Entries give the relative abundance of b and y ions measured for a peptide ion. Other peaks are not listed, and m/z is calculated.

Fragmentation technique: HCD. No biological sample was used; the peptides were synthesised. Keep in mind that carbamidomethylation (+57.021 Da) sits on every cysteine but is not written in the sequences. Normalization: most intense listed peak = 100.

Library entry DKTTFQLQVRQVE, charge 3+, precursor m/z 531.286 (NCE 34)
148.060 = 92 "y1"
244.129 = 21 "b2"
247.129 = 10 "y2"
297.150 = 3 "b5++"
345.177 = 13 "b3"
361.179 = 12 "b6++"
417.721 = 3 "b7++"
436.253 = 2 "y7++"
446.225 = 29 "b4"
531.289 = 100 "y4"
593.293 = 31 "b5"
609.336 = 17 "b10++"
630.357 = 85 "y5"
673.365 = 19 "b11++"
721.352 = 32 "b6"
722.899 = 5 "b12++"
758.416 = 76 "y6"
834.436 = 8 "b7"
871.500 = 41 "y7"
962.494 = 4 "b8"
999.558 = 4 "y8"

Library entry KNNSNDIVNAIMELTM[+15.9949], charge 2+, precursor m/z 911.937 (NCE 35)
166.053 = 87 "y1"
267.101 = 100 "y2"
357.188 = 1 "b3"
380.185 = 18 "y3"
444.220 = 1 "b4"
500.246 = 10 "b9++"
509.228 = 5 "y4"
535.765 = 38 "b10++"
558.263 = 3 "b5"
592.307 = 9 "b11++"
640.268 = 7 "y5"
657.827 = 3 "b12++"
673.290 = 9 "b6"
722.348 = 3 "b13++"
753.352 = 1 "y6"
786.374 = 11 "b7"
829.414 = 2 "b15++"
885.442 = 13 "b8"
999.485 = 6 "b9"
1070.522 = 20 "b10"
1183.607 = 19 "b11"
1314.647 = 6 "b12"
1443.690 = 4 "b13"

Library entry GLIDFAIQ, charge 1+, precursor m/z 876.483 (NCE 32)
147.076 = 33 "y1"
171.113 = 33 "b2"
260.160 = 28 "y2"
284.197 = 33 "b3"
399.224 = 62 "b4"
546.292 = 24 "b5"
617.329 = 100 "b6"
730.413 = 9 "b7"

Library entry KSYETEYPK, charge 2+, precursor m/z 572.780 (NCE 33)
147.113 = 17 "y1"
216.134 = 8 "b2"
244.166 = 100 "y2"
379.198 = 3 "b3"
407.229 = 31 "y3"
508.240 = 3 "b4"
536.271 = 5 "y4"
609.288 = 3 "b5"
637.319 = 18 "y5"
738.330 = 18 "b6"
766.362 = 15 "y6"
901.394 = 24 "b7"
929.425 = 36 "y7"
998.447 = 9 "b8"
1016.457 = 72 "y8"

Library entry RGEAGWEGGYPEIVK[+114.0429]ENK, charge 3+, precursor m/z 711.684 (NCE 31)
147.113 = 8 "y1"
261.156 = 9 "y2"
329.159 = 5 "b6++"
343.172 = 2 "b3"
390.198 = 6 "y3"
393.680 = 8 "b7++"
414.210 = 3 "b4"
422.191 = 5 "b8++"
450.702 = 6 "b9++"
471.231 = 11 "b5"
535.796 = 78 "y8++"
617.327 = 3 "y9++"
632.336 = 29 "y4"
645.281 = 3 "b12++"
657.310 = 24 "b6"
674.349 = 2 "y11++"
731.405 = 30 "y5"
786.353 = 20 "b7"
843.374 = 10 "b8"
844.489 = 27 "y6"
900.396 = 100 "b9"
973.531 = 18 "y7"
1063.459 = 65 "b10"
1070.584 = 86 "y8"
1289.555 = 8 "b12"
1347.690 = 4 "y11"

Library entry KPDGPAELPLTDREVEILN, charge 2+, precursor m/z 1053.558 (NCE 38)
133.061 = 14 "y1"
226.155 = 56 "b2"
246.145 = 8 "y2"
341.182 = 54 "b3"
398.203 = 23 "b4"
566.293 = 29 "b6"
695.336 = 51 "b7"
808.420 = 39 "b8"
872.484 = 60 "y7"
874.447 = 18 "b16++"
930.989 = 7 "b17++"
987.511 = 17 "y8"
1018.557 = 8 "b10"
1088.558 = 9 "y9"
1201.642 = 7 "y10"
1298.695 = 100 "y11"
1411.779 = 23 "y12"